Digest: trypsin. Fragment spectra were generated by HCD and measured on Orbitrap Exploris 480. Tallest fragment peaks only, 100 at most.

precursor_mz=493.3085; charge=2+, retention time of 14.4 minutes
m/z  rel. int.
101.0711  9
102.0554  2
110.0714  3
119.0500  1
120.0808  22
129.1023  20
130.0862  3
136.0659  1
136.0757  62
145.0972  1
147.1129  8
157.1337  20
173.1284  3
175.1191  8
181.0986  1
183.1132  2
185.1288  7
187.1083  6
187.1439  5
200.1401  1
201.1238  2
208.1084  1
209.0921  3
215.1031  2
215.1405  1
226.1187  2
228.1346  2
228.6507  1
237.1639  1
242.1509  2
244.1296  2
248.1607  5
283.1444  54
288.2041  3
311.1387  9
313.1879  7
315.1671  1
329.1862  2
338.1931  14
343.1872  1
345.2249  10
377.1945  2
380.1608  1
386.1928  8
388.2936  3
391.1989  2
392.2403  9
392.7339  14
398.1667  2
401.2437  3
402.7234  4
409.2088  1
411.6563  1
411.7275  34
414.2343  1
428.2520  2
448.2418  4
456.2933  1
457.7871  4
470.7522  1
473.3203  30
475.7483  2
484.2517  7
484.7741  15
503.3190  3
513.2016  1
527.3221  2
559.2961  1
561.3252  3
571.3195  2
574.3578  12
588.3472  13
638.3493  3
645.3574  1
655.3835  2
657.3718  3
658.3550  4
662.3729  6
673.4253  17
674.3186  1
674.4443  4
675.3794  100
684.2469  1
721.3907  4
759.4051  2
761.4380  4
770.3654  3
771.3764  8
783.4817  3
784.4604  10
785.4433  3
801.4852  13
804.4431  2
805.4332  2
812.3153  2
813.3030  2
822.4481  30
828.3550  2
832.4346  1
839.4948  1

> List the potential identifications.
ALQVADKIK
Estimated confidence: very high, 99%

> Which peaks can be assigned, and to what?
101.0711 is immonium Q; 129.1023 is y1-H2O; 130.0862 is y1-NH3; 147.1129 is y1; 157.1337 is a2; 185.1288 is b2; 313.1879 is b3; 388.2936 is y3; 392.2403 is y7-H2O++; 392.7339 is y7-NH3++; 401.2437 is y7++; 457.7871 is y8++; 503.3190 is y4; 574.3578 is y5; 673.4253 is y6; 784.4604 is y7-NH3; 801.4852 is y7; 839.4948 is b8

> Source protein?
N5-carboxyaminoimidazole ribonucleotide synthase (purK, F0REF8, Cellulophaga lytica), residues 239 to 247.